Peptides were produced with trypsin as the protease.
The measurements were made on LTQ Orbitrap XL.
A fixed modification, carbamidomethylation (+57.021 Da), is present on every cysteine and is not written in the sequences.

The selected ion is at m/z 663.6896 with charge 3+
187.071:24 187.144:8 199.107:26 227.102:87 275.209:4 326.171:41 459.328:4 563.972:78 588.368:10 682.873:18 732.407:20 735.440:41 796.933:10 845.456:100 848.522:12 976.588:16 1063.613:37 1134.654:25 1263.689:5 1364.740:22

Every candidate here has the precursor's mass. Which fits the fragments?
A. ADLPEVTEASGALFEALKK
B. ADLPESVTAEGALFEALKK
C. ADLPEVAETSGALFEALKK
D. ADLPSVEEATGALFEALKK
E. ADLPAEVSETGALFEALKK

A.

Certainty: 99%
Marked peaks: y16^2 = 845.456 | int PE = 227.102 | y16^3 = 563.972 | int DLP = 326.171 | y6 = 735.440 | y10 = 1063.613 | int PE-CO = 199.107 | y11 = 1134.654 | b2 = 187.071 | y13 = 1364.740 | y14^2 = 732.407 | y13^2 = 682.873 | y9 = 976.588 | y7 = 848.522 | y5 = 588.368 | y15^2 = 796.933 | y12 = 1263.689 | y2 = 275.209 | y4 = 459.328